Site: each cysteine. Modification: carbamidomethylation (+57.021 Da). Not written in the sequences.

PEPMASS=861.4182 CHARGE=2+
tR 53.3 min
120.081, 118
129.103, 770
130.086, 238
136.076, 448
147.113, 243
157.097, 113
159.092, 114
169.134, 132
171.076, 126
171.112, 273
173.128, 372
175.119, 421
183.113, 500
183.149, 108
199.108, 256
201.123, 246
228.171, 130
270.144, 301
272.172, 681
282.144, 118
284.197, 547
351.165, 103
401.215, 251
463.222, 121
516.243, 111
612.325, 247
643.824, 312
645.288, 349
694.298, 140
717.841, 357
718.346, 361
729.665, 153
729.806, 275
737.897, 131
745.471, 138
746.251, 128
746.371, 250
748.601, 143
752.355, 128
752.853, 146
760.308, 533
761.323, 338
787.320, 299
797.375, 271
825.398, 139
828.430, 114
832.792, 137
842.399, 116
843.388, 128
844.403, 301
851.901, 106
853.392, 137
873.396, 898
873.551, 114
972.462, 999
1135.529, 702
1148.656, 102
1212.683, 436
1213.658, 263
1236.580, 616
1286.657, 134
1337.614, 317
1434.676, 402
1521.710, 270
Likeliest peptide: VTSPTTYVLDEDEPR - very high
PTMs: none | Mass error: +3.6 ppm | Share of listed intensity explained: 56% | Backbone bonds with an ion: 13 of 14 | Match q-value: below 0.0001 | Stretches of unproven order: V1-T2
Fragment ions: 136.076: imm. Y, 171.112: int PT-CO, 173.128: a2, 175.119: y1, 183.113: b2-H2O, 199.108: int PT, 201.123: b2, 270.144: b3-H2O, 272.172: y2, 401.215: y3, 463.222: int PTTY, 516.243: y4, 645.288: y5, 717.841: y12 2+, 718.346: y12 2+ isotope, 752.355: y13-H2O 2+, 752.853: y13-NH3 2+, 760.308: y6, 873.396: y7, 972.462: y8, 1135.529: y9, 1236.580: y10, 1337.614: y11, 1434.676: y12, 1521.710: y13

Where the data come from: The study's record names Homo sapiens and Mus musculus. Conditions of this sample: strain: hiPSC-derived induced neurons; material: induced neurons; time: 3 weeks; extract: postsynaptic density fraction. Cleaved with trypsin. Which instrument and fragmentation? Q Exactive and HCD.